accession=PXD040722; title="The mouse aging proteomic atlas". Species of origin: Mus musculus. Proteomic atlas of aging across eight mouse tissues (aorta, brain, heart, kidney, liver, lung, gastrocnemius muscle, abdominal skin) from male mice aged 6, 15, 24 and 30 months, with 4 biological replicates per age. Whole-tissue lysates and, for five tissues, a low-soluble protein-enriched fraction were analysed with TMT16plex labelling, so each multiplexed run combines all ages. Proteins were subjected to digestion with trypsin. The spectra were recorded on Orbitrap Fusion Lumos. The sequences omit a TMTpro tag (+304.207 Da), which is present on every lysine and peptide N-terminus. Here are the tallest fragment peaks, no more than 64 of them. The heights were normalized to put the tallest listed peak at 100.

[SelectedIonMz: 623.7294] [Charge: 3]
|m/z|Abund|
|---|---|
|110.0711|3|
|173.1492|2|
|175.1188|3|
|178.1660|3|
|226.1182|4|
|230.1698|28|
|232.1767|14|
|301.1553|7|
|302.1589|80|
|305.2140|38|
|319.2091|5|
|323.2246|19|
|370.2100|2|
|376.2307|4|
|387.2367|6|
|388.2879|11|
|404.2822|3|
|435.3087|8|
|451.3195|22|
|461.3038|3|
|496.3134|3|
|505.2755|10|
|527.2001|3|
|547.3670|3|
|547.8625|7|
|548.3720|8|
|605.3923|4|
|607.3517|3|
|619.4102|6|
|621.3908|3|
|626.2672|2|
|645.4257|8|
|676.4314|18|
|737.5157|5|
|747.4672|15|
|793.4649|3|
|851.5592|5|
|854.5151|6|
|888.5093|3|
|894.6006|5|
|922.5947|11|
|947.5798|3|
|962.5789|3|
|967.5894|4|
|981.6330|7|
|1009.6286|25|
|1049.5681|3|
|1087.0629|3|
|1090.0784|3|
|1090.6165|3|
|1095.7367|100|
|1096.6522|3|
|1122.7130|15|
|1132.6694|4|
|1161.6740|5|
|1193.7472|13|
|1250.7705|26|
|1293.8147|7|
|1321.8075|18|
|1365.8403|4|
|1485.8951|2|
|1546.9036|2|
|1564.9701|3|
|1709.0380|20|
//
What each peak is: 451.3195 (y1 +K) | 548.3720 (y2 +P) | 619.4102 (y3 +A) | 676.4314 (y4 +G) | 747.4672 (y5 +A) | 947.5798 (y7 +SL) | 1132.6694 (y9 +NA) | 737.5157 (b1 +K) | 851.5592 (b2 +N) | 922.5947 (b3 +A) | 1009.6286 (b4 +S) | 1122.7130 (b5 +L) | 1193.7472 (b6 +A) | 1250.7705 (b7 +G) | 1321.8075 (b8 +A) | 496.3134 (b4-H2O^2) | 894.6006 (a3) | 981.6330 (a4) | 1293.8147 (a8) | 226.1182 (internal-GAP) | 305.2140 (whole tag)
Likeliest peptide: KNASLAGAPK
Match probability: 0.99
Modified residues: only the fixed ones
Mass error: -0.1 ppm
Share of listed intensity explained: 39%
Cleavages seen: 9 of 9
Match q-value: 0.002
Organism: Mus musculus
Order not shown by the fragments: none